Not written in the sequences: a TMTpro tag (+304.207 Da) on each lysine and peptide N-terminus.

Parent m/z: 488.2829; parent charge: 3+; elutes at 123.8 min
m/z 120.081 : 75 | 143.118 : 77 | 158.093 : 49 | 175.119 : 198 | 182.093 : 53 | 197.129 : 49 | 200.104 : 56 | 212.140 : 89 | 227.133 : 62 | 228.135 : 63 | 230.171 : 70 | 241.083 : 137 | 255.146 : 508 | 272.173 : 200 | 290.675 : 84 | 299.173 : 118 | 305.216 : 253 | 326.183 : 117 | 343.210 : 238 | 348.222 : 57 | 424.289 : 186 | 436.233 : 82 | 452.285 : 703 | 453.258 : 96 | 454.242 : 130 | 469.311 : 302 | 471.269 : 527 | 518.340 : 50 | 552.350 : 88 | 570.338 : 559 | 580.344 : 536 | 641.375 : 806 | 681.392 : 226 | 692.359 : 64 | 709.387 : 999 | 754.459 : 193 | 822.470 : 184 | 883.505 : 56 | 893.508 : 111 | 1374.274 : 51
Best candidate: FQELAVQAPR
Estimated probability: 99%
Modified residues: only the fixed ones
Precursor error: +0.3 ppm
Intensity explained: 86%
Bonds covered: 9 of 9
Protein match: Leucine-rich repeat LGI family member 3 (Lgi3, Q8K406)
Position in protein: 505-514
Order not shown by the fragments: none
Explained peaks:
m/z 120.081 : 75 Imm-F | 143.118 : 77 n/a | 158.093 : 49 y1-17 | 175.119 : 198 y1 | 182.093 : 53 n/a | 197.129 : 49 n/a | 200.104 : 56 internal-QA | 212.140 : 89 n/a | 227.133 : 62 n/a | 228.135 : 63 internal-VQ | 230.171 : 70 n/a | 241.083 : 137 n/a | 255.146 : 508 y2-17 | 272.173 : 200 y2 | 290.675 : 84 n/a | 299.173 : 118 internal-AVQ | 305.216 : 253 intact tag | 326.183 : 117 y3-17 | 343.210 : 238 y3 | 348.222 : 57 n/a | 424.289 : 186 a1 | 436.233 : 82 n/a | 452.285 : 703 b1 | 453.258 : 96 y4-18 | 454.242 : 130 y4-17 | 469.311 : 302 n/a | 471.269 : 527 y4 | 518.340 : 50 n/a | 552.350 : 88 a2 | 570.338 : 559 y5 | 580.344 : 536 b2 | 641.375 : 806 y6 | 681.392 : 226 a3 | 692.359 : 64 b3-17 | 709.387 : 999 b3 | 754.459 : 193 y7 | 822.470 : 184 b4 | 883.505 : 56 y8 | 893.508 : 111 b5 | 1374.274 : 51 n/a

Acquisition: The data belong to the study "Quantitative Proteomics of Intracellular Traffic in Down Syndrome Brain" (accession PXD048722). Source species: Mus musculus. Sample conditions: strain: Ts65Dn x B6C3F1 offspring; material: cerebral cortex synaptic fraction; extract: Triton-insoluble synaptic fraction. Proteins were subjected to digestion with trypsin. Mass spectrometer used: Orbitrap Fusion.